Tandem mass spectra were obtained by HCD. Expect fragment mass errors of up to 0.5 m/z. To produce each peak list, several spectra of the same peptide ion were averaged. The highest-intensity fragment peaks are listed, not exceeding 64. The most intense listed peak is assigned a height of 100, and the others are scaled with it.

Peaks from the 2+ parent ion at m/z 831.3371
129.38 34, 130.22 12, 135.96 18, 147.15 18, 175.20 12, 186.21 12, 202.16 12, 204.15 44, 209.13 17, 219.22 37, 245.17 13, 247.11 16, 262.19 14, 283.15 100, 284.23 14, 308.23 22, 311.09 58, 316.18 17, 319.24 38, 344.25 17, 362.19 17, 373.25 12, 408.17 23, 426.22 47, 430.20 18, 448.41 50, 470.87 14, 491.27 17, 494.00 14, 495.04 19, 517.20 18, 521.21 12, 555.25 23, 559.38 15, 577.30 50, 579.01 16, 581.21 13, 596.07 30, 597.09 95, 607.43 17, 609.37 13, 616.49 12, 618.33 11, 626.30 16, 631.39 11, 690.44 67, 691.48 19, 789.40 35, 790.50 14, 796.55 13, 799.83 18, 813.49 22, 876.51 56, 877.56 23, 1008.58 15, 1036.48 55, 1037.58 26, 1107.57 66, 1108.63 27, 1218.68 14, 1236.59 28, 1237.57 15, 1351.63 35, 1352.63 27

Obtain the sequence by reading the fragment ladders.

With a charge of 2+, the precursor at m/z 831.3371 amounts to 1660.660 Da as a neutral molecule.

y ions: C-terminus first, starting mass water plus a proton (19.018):
y1 147.15: +128.13 = K/Q
y2 204.15: +57.00 = G
y3 319.24: +115.09 = D
y4 448.41: +129.17 = E
y5 577.30: +128.89 = E
y6 690.44: +113.14 = L/I
y7 789.40: +98.96 = V
y8 876.51: +87.11 = S
y? 1036.48: +159.97 = possibly C + G (order not shown)
y? 1107.57: +71.09 = A
y? 1236.59: +129.02 = E
y? 1351.63: +115.04 = D
Beyond the last y ion, up to the whole peptide (MH+): 310.04 = possibly F + Y, or M(+15.99) + Y (order not shown)

b ions read from the N-terminal end; the starting point is a proton (1.007):
b2 311.09: +310.08 = possibly F + Y, or M(+15.99) + Y (order not shown)
b3 426.22: +115.13 = D
b4 555.25: +129.03 = E
b5 626.30: +71.05 = A

Partial sequence: {310.08}DEA{159.97}SVLEEDG(K/Q). L is written for L/I.

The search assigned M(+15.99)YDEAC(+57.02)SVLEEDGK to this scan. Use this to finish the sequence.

The gap of 310.08 is M(+15.99)Y, calculated 310.099.
The gap of 159.97 is C(+57.02), calculated 160.031.
Its calculated mass is 1660.660 Da, and the precursor gives 1660.660.

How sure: 0.99
Marked peaks: {"283.15": "a(2)", "690.44": "y(6)", "1107.57": "y(10)", "311.09": "b(2)", "876.51": "y(8)", "1036.48": "y(9)", "448.41": "y(4)", "577.30": "y(5)", "426.22": "b(3)", "204.15": "y(2)", "319.24": "y(3)", "1351.63": "y(12)", "789.40": "y(7)", "1236.59": "y(11)", "1108.63": "y(10) iso1", "1352.63": "y(12) iso1", "1037.58": "y(9) iso1", "555.25": "b(4)", "408.17": "b(3)-H2O", "877.56": "y(8) iso1", "691.48": "y(6) iso1", "147.15": "y(1)", "626.30": "b(5)", "559.38": "y(5)-H2O", "1237.57": "y(11) iso1", "790.50": "y(7) iso1", "186.21": "y(2)-H2O"}